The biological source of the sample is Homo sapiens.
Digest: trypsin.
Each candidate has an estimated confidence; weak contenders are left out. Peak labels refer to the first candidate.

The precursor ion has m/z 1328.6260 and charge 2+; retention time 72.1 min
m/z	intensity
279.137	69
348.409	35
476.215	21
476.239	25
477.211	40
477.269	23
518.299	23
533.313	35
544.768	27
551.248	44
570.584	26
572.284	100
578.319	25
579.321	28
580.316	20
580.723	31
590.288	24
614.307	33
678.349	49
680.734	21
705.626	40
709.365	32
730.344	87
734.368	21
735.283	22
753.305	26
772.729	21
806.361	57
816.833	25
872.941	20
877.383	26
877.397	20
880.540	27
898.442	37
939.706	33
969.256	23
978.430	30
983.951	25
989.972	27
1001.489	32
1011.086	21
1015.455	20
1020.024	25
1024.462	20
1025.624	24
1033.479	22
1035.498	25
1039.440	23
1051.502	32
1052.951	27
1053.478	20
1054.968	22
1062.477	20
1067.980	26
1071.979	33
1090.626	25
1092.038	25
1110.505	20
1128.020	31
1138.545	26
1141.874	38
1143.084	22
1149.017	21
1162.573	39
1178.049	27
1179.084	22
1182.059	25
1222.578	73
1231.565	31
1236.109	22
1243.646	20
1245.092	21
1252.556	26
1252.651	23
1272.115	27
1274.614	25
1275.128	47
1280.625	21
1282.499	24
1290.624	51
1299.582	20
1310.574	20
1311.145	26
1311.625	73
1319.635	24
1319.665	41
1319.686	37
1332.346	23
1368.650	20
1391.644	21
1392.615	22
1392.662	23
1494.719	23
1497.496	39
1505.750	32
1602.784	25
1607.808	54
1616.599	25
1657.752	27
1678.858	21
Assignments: no ion series assigned
Ranking: no reliable match